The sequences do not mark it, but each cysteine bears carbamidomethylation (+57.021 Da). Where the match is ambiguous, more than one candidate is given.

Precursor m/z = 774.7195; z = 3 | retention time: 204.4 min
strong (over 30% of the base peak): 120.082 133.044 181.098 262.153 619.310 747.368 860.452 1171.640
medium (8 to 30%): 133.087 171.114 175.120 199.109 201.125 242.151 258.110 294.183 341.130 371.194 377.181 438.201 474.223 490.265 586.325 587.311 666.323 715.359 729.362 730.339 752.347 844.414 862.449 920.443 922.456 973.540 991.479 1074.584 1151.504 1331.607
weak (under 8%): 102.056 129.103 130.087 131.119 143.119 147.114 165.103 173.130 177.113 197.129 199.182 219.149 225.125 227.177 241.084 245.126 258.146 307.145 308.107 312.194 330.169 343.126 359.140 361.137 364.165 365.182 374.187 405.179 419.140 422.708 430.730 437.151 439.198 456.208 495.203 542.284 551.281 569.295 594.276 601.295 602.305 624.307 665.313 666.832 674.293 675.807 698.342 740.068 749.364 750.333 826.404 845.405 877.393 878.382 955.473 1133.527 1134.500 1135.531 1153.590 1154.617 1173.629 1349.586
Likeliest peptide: IGSSELQEFCPTILQQ[Deamidated]LDSR (very strong)
Chemical formula: C99H160N26O36S | Calculated mass: 2321.1209 Da | Error: +6.8 ppm | Matched intensity: 76% | From protein: Metal cation symporter ZIP14 (SLC39A14, Q15043) | Residues: 109-128 | Neutral mass: 2321.137 Da | Order taken from the database: I1-G2, S4-E5
Fragment ions:
102.056: immonium E
120.082: immonium F
133.044: immonium C(cam)
143.119: a2
171.114: b2
175.120: y1
181.098: int(PT-H2O)
199.109: int(PT)
199.182: int(IL-CO)
227.177: int(IL)
242.151: int(LQ)
245.126: y2-NH3
258.110: int(QE)
258.146: b3
262.153: y2
294.183: int(PTI-H2O)
308.107: int(FC)
312.194: int(PTI)
330.169: int(SEL)
341.130: int(CPT-H2O)
359.140: int(CPT)
361.137: int(GSSE)
365.182: y6-H2O 2+
371.194: int(ELQ)
374.187: y6 2+
377.181: y3
405.179: int(QEF)
419.140: int(EFC-H2O)
430.730: y7 2+
437.151: int(EFC)
456.208: b5-H2O
474.223: b5
490.265: y4
569.295: b6-H2O
586.325: y10 2+
587.311: b6
601.295: y5-H2O
619.310: y5
698.342: b7-NH3
715.359: b7
729.362: y6-H2O
730.339: y6-NH3
747.368: y6
826.404: b8-H2O
844.414: b8
860.452: y7
973.540: y8
991.479: b9
1074.584: y9
1151.504: b10
1154.617: y10-NH3
1171.640: y10
1331.607: b12-H2O

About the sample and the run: The sample was taken from Homo sapiens. Experimental condition: method: Q Exactive, LC-MS/MS. The peptides come from proteins digested with trypsin. These are HCD spectra.